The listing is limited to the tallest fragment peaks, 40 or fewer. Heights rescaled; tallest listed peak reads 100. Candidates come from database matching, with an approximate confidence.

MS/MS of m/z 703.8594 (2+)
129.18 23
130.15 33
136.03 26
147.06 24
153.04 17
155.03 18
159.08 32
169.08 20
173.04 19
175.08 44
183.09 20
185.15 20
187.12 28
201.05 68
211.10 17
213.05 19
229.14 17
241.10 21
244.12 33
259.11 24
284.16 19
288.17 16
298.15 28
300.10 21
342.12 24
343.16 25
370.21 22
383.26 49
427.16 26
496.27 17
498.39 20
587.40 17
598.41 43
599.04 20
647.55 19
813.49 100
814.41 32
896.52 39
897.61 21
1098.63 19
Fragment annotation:
y1 175.08
y2 288.17
y5 587.40
y7 813.49
y10^2 599.04
y11^2 647.55
b2 211.10
y3-17 370.21
y8-98 896.52
y10-98 1098.63
y11-98^2 598.41
b5-98 496.27
a2 183.09
y7 M+1 814.41
y8-98 M+1 897.61
Proposed peptides:
1. IPCVT(ph)PETVVIR - 99%
Elemental formula: C59H104N15O20PS | Theoretical neutral mass: 1405.7040 Da | Precursor mass error: +0.1 ppm | Explained intensity: 41% | Cleavages seen: 6 of 11 | Protein match: Ankyrin-1 (Ank1, Q02357) | Taxon: Mus musculus

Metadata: The sample originates from Mus musculus. For these measurements the instrument was Orbitrap Fusion Lumos. Low-resolution MS/MS; allow 0.5 m/z on fragment masses.